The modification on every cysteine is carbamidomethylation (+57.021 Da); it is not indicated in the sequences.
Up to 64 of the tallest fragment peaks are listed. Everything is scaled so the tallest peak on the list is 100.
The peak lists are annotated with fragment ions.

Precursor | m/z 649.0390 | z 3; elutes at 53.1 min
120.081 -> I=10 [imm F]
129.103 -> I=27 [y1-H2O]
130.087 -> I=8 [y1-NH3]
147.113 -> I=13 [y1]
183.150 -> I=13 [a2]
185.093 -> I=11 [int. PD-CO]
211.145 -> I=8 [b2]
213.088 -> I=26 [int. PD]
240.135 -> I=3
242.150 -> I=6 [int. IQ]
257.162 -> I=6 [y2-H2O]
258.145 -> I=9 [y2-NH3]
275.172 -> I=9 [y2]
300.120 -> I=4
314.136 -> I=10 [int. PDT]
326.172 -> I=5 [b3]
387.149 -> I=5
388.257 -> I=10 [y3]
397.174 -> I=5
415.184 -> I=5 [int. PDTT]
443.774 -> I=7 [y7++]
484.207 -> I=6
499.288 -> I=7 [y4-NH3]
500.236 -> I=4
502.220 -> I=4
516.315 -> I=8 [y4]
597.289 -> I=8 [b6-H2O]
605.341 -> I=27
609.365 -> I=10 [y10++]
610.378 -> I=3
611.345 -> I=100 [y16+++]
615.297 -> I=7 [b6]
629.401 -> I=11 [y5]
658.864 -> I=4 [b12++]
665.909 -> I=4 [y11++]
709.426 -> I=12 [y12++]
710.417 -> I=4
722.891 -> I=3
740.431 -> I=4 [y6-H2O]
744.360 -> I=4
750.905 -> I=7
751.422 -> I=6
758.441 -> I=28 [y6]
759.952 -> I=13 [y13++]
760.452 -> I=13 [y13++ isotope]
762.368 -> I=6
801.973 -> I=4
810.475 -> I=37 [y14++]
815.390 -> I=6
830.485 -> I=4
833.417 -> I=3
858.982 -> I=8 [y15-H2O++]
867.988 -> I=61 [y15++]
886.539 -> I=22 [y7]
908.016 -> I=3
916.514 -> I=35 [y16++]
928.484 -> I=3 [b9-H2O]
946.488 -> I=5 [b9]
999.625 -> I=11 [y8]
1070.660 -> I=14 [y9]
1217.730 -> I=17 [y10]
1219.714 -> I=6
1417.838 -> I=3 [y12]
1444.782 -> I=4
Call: LPDTTSIFALKEIQLQK
Match confidence: 99%
Competing matches: none
Mods: none | Elemental formula: C89H149N21O27 | Calculated monoisotopic mass: 1944.0932 Da | Matched intensity: 84% | Cleavages seen: 16 of 16 | Organism: Homo sapiens | Residues whose order the peaks leave open: none

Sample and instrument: Organism(s): Homo sapiens. enzyme=trypsin. Fragmentation mode: HCD.